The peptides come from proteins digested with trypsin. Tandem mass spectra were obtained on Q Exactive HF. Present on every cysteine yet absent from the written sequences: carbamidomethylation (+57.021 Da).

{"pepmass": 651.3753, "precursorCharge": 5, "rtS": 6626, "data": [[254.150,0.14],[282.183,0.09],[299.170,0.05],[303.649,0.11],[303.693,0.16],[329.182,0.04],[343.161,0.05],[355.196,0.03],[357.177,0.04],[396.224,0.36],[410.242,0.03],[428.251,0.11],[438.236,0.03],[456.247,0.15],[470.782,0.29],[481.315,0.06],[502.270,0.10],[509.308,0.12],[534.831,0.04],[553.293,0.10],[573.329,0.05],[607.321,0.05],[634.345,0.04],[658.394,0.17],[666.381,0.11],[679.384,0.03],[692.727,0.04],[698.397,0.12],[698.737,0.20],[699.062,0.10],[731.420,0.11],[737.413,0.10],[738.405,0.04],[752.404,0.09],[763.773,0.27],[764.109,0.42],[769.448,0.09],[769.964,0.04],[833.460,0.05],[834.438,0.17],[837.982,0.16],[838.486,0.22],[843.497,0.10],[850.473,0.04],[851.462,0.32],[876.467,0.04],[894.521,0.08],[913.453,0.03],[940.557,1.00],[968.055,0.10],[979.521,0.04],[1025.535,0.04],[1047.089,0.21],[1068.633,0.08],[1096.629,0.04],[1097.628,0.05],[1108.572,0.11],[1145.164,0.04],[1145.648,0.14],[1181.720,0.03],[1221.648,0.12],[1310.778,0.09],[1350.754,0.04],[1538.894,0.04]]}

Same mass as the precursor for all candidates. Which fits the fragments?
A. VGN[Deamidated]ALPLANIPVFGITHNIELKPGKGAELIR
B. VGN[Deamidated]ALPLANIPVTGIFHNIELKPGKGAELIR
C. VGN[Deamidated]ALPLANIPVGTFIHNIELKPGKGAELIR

Answer: C
Matched b and y fragment ions: 22 for A, 23 for B and 25 for C.

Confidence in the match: very likely
Identified fragments:
y6: 658.394
y8: 843.497
y9: 940.557
y9++: 470.782
y10: 1068.633
y10++: 534.831
y11: 1181.720
y12: 1310.778
y14++: 769.448
y15++: 837.982
y16++: 894.521
y17++: 968.055
y18+++: 679.384
y19++: 1047.089
y19+++: 698.397
y20++: 1096.629
y20+++: 731.420
y21++: 1145.164
y21+++: 763.773
b4: 343.161
b5: 456.247
b6: 553.293
b7: 666.381
b8: 737.413
b9: 851.462
b5-H2O: 438.236
b9-H2O: 833.460
b9-NH3: 834.438
a5: 428.251
internal PVG: 254.150
internal ALP: 282.183
internal LAN: 299.170
internal PVGT: 355.196
internal NIE: 357.177
internal PLAN: 396.224
internal PLANI: 509.308
y19+++ iso1: 698.737
y21+++ iso1: 764.109
y15++ iso1: 838.486